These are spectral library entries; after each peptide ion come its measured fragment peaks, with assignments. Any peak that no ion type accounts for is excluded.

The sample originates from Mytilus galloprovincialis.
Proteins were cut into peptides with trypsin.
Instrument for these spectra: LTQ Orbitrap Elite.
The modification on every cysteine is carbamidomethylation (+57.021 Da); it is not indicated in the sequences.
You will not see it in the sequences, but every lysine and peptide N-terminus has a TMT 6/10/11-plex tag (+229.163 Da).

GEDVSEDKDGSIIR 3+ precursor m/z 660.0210
102.054, 4 (E immonium)
158.092, 8 (y1-NH3)
175.119, 56 (y1)
230.170, 100 (tag ion)
259.197, 4 (a1)
271.177, 12 (y2-NH3)
287.191, 5 (b1)
388.239, 4 (a2)
416.234, 7 (b2)
509.314, 7 (y7++)
531.260, 50 (b3)
545.340, 62 (y5)
602.332, 4 (a4)
630.328, 20 (b4)
789.387, 7 (b11++)
846.397, 7 (b6)
961.430, 18 (b7)
1433.715, 17 (b9)
Estimated probability: 99%

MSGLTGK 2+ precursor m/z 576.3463
230.170, 100 (tag ion)
333.216, 21 (a1)
361.211, 22 (b1)
376.276, 10 (y1)
420.248, 5 (a2)
433.297, 19 (y2)
448.242, 10 (b2)
477.267, 3 (a3)
505.264, 22 (b3)
534.344, 18 (y3)
590.353, 19 (a4)
618.348, 20 (b4)
647.428, 4 (y4)
704.451, 10 (y5)
719.398, 13 (b5)
791.482, 20 (y6)
1151.679, 35 (precursor)
Estimated probability: 99%

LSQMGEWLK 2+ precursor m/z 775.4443
159.092, 11 (W immonium)
230.170, 100 (tag ion)
315.259, 24 (a1)
318.111, 3 (int MGE)
343.254, 24 (b1)
373.150, 2 (int GEW)
376.275, 24 (y1)
402.290, 4 (a2)
430.285, 15 (b2)
489.359, 14 (y2)
530.349, 8 (a3)
558.344, 20 (b3)
675.439, 12 (y3)
689.383, 10 (b4)
746.406, 9 (b5)
847.452, 22 (a6)
861.498, 10 (y5)
875.449, 24 (b6)
Estimated probability: 99%

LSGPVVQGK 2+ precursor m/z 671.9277
230.170, 100 (tag ion)
315.259, 15 (a1)
343.254, 22 (b1)
376.275, 13 (y1)
430.286, 10 (b2)
433.297, 12 (y2)
487.309, 11 (b3)
561.353, 13 (y3)
655.435, 14 (a5)
660.424, 12 (y4)
683.431, 13 (b5)
782.495, 9 (b6)
1000.592, 8 (y8)
Estimated probability: 99%